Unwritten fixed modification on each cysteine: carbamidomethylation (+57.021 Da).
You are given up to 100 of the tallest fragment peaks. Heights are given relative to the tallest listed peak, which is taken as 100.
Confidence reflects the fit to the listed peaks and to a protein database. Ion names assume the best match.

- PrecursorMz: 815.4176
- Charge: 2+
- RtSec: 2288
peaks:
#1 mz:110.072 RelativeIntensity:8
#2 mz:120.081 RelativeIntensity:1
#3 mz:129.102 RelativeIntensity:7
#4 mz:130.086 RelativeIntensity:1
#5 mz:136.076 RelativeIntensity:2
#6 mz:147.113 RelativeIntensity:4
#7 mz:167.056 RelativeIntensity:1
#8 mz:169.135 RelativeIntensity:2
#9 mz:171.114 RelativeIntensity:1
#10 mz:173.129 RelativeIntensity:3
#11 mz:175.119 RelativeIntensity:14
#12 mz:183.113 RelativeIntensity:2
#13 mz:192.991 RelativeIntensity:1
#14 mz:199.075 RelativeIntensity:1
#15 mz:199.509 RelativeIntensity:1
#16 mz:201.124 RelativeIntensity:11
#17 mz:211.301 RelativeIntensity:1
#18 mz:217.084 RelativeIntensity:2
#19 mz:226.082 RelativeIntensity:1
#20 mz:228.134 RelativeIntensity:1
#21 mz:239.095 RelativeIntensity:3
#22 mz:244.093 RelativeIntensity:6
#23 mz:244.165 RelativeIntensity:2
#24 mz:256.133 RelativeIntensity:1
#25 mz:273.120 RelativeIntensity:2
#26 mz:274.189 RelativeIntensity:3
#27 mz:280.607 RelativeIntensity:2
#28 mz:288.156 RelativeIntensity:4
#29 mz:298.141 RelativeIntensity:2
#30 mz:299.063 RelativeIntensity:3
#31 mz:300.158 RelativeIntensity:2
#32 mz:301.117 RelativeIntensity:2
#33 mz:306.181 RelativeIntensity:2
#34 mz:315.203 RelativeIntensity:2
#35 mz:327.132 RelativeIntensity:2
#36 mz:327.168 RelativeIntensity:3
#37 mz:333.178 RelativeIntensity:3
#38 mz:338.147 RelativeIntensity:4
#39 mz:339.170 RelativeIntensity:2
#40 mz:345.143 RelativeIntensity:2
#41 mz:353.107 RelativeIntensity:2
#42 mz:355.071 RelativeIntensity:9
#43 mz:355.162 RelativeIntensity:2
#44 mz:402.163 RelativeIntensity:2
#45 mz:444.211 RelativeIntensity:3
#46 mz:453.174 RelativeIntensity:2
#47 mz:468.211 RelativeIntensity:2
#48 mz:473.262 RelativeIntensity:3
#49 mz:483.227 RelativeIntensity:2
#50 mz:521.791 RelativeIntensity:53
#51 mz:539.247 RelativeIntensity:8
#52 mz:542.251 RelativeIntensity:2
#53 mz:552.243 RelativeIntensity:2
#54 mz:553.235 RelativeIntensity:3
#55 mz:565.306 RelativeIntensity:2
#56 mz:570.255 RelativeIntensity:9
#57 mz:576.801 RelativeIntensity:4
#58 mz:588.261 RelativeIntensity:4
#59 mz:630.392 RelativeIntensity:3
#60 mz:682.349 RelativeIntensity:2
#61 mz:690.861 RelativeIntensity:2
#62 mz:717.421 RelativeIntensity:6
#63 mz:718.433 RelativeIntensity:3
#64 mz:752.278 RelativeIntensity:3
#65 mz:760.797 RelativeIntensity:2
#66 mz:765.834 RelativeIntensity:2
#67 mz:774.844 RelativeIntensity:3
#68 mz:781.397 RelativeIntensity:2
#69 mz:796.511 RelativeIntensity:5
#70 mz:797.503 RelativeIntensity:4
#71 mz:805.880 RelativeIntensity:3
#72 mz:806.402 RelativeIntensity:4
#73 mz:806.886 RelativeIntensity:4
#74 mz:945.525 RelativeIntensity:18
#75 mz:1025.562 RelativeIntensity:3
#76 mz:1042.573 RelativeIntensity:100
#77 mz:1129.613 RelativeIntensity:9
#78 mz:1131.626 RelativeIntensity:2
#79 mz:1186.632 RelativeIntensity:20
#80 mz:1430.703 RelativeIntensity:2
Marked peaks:
a2	173.129
y1	175.119
b2-H2O	183.113
b2	201.124
int(TD)	217.084
int(DQ)	244.093
int(QGS)	273.120
y2	274.189
a3	288.156
b3-H2O	298.141
int(DQG)	301.117
int(TDQ-H2O)	327.132
int(GSPP)	339.170
int(TDQ)	345.143
int(TDQG)	402.163
b4	444.211
y9²⁺	473.262
b5-H2O	483.227
y10²⁺	521.791
y11²⁺	565.306
b6-H2O	570.255
b6	588.261
y6	630.392
y7	717.421
prec-H2O²⁺	806.402
y9	945.525
y10-NH3	1025.562
y10	1042.573
y11	1129.613
y12	1186.632
Top hit: VTDQGSPPMSATAIVR
Estimated probability: 99%
Theoretical neutral mass: 1628.8192 Da | Mass error: +0.9 ppm | From protein: Protocadherin Fat 3 (FAT3, Q8TDW7) | Residues: 1643-1658 | Species: Homo sapiens

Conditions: The specimen is from Homo sapiens. Enzymatic digestion was performed using trypsin. Peptides were fragmented with HCD.